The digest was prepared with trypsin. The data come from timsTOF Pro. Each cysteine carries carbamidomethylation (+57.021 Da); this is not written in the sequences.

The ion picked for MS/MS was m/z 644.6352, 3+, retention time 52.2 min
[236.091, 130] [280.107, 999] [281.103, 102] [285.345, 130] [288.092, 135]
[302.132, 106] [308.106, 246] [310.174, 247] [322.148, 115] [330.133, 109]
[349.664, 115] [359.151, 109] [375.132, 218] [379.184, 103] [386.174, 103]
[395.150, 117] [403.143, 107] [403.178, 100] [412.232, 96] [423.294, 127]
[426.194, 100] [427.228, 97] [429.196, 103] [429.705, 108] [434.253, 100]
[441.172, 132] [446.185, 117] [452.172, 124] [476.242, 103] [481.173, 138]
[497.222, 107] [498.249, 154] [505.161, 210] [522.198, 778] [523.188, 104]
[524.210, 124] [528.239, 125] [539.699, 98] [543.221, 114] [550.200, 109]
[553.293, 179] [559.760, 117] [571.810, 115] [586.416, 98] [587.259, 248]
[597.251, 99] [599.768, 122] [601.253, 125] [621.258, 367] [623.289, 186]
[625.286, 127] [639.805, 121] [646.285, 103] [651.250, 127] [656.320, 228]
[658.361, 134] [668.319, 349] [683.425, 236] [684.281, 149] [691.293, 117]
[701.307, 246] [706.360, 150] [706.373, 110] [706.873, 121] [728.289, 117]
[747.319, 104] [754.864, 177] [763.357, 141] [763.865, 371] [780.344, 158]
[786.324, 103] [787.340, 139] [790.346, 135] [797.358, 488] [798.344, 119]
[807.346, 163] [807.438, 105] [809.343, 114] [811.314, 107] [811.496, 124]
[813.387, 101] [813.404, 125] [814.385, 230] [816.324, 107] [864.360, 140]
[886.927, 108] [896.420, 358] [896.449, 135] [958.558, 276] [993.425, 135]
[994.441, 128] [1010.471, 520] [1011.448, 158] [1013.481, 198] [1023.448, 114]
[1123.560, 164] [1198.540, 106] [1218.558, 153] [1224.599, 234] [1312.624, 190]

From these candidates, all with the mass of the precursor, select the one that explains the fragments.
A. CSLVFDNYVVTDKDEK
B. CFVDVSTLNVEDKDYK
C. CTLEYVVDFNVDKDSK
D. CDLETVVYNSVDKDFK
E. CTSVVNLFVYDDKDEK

(B)

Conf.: 99%
Peaks accounted for: 280.107 -> a2, 522.198 -> b4, 1010.471 -> y8, 797.358 -> y6, 668.319 -> y5, 310.174 -> y2, 308.106 -> b2, 1224.599 -> y10, 656.320 -> y11++, 553.293 -> y4, 1123.560 -> y9, 809.343 -> b7, 359.151 -> int DKD, 497.222 -> y8-NH3++, 302.132 -> int DVS, 403.178 -> int DVST